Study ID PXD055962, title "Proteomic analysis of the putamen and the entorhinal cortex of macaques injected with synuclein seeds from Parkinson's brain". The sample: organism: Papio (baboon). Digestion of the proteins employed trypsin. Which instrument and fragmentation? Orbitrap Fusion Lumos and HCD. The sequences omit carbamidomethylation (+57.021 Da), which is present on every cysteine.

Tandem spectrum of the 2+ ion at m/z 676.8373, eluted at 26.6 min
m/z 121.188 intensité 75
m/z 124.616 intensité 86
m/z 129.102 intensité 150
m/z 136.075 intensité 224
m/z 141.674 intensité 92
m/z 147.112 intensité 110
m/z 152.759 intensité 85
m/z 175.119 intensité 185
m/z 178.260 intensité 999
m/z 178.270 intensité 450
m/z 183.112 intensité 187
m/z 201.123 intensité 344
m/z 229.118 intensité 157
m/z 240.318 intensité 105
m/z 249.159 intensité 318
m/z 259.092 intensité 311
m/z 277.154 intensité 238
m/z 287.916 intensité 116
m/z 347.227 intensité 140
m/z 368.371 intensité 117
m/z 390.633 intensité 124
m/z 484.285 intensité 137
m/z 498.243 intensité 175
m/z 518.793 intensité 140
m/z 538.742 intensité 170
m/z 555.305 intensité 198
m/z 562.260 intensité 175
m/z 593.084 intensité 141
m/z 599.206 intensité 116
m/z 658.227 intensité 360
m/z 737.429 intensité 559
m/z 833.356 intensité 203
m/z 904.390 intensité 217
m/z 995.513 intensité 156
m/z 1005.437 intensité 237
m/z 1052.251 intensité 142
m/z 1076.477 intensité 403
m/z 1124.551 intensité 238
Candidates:
#1 EVEEEPGVHSLK (prob. 99%)
Calculated mass: 1351.6620 Da; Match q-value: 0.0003; Protein: Hypoxia up-regulated protein 1 (HYOU1, A0A096N338); Position in protein: 452-463; Stretches of unproven order: E1-V2, P6-V8, S10-L11
Identified fragments: 147.11: y_1, 347.23: y_3, 484.29: y_4, 737.43: y_7, 995.51: y_9, 1124.55: y_10, 229.12: b_2, 129.10: y_1-H2O, 201.12: a_2
Likely interfering peptide: YLATASTM[Oxidation]DHAR (2+), giving 175.12: y_1, 277.15: b_2, 498.24: y_4, 833.36: y_7, 904.39: y_8, 1005.44: y_9, 1076.48: y_10